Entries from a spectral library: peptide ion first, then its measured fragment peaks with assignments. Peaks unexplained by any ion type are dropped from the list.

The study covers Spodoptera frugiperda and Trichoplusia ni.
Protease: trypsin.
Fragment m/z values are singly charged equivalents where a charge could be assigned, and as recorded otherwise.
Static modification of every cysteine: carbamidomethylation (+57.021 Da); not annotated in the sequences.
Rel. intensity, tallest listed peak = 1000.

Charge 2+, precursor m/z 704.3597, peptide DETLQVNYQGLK
129.103|365 y1-H2O
130.087|277 y1-NH3
136.076|468 Imm-Y
147.113|483 y1
217.082|632 a2
245.077|1000 b2
317.218|368 y3
328.114|926 b3-H2O
346.125|591 b3
428.250|144 y4-NH3
441.199|177 b4-H2O
445.279|199 y4
608.342|251 y5
722.385|505 y6
821.452|609 y7
932.485|387 y8-NH3
949.510|402 y8
1062.598|163 y9
Conf.: very strong, 99%

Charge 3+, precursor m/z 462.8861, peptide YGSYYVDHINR
110.072|131 Imm-H
136.076|1000 Imm-Y
145.061|11 internal GS
175.119|72 y1
193.097|76 a2
221.092|43 b2
223.108|63 internal SY-CO
251.103|23 internal SY
270.156|23 y4++
289.162|34 y2
290.114|60 b3-H2O
299.139|37 internal YY-CO
308.124|23 b3
327.134|13 internal YY
366.178|12 internal DHI
402.246|39 y3
539.307|130 y4
654.333|119 y5
753.402|102 y6
899.439|11 y7-NH3
916.464|98 y7
Conf.: very strong, 99%

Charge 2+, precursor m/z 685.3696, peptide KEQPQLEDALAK
129.102|1000 y1-H2O
130.087|319 y1-NH3
147.113|527 y1
200.140|89 y2-H2O
201.123|287 y2-NH3
218.150|441 y2
230.150|230 a2
240.134|248 b2-H2O
258.145|116 b2
331.234|94 y3
339.203|123 internal PQL
368.193|267 b3-H2O
369.176|98 b3-NH3
386.204|266 b3
402.270|233 y4
427.221|71 b7++
468.247|125 internal PQLE
517.297|159 y5
583.272|188 internal PQLED
611.317|55 b5
646.342|140 y6
654.310|98 internal PQLEDA
724.400|57 b6
759.427|129 y7
870.460|51 y8-NH3
968.469|152 b8
984.537|772 y9
1039.505|274 b9
1094.586|187 y10-H2O
1095.573|126 y10-NH3
1152.587|87 b10
1223.632|72 b11
1241.639|102 y11
Conf.: very strong, 99%

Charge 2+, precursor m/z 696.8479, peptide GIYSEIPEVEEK
129.102|403 y1-H2O
130.086|194 y1-NH3
136.076|1000 Imm-Y
143.118|412 a2
147.113|325 y1
171.113|123 b2
276.154|102 y2
316.165|163 b3-H2O
326.171|134 internal PEV
362.134|121 internal YSE-H2O
380.146|60 internal YSE
387.188|115 y3-H2O
405.198|71 y3
455.213|135 internal PEVE
504.267|101 y4
584.256|82 internal PEVEE
730.361|627 y6
843.444|128 y7
1059.520|87 y9
Conf.: very strong, 99%

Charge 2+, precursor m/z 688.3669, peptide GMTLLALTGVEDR
157.133|73 internal LA-CO
158.092|80 y1-NH3
161.074|120 a2
175.119|639 y1
185.129|74 internal LA
187.144|171 internal TL-CO
189.069|201 b2
197.128|98 internal TL-H2O
199.181|885 internal LL-CO
215.139|173 internal TL
227.175|578 internal LL
272.106|472 b3-H2O
290.117|425 b3
290.146|251 y2
385.191|249 b4-H2O
403.204|62 b4
419.187|59 y3
518.255|74 y4
569.310|65 b6-H2O
575.279|384 y5
676.325|488 y6
789.410|501 y7
842.434|74 y8-H2O
860.447|1000 y8
973.531|594 y9
1086.615|132 y10
1187.667|60 y11
Conf.: very strong, 99%